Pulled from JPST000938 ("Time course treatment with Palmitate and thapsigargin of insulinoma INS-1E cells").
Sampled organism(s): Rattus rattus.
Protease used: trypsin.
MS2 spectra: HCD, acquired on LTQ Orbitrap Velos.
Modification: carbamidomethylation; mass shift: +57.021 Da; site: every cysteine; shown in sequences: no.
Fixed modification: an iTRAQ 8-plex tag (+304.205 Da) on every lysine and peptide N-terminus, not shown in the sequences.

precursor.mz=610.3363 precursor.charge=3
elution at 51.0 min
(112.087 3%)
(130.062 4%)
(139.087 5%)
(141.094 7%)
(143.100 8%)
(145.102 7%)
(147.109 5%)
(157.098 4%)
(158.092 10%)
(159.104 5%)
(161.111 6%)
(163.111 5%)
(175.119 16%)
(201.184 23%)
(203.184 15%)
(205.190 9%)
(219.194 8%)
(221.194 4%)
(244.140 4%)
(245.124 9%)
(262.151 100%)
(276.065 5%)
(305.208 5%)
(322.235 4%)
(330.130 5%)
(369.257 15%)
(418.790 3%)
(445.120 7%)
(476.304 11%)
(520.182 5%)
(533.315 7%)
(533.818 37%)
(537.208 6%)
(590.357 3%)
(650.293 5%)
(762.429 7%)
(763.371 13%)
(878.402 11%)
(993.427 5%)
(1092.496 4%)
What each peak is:
m/z 175.119: y(1) +R
m/z 262.151: y(2) +S
m/z 537.208: y(4) +CD
m/z 650.293: y(5) +I
m/z 763.371: y(6) +I
m/z 878.402: y(7) +D
m/z 993.427: y(8) +D
m/z 1092.496: y(9) +V
m/z 369.257: b(1)^2 +K
m/z 418.790: b(2)^2 +V
m/z 476.304: b(3)^2 +D
m/z 533.818: b(4)^2 +D
m/z 590.357: b(5)^2 +I
m/z 158.092: y(1)-17
m/z 244.140: y(2)-18
m/z 245.124: y(2)-17
m/z 520.182: y(4)-17
m/z 276.065: internal CD
m/z 330.130: internal VDD
m/z 112.087: imm R-17
m/z 305.208: cleaved tag
Call: KVDDIICDSR [0.99]
Mods: only the fixed ones
Chemical formula: C63[13C]14H133N21[15N]2O25S
Cleavages seen: 8 of 9
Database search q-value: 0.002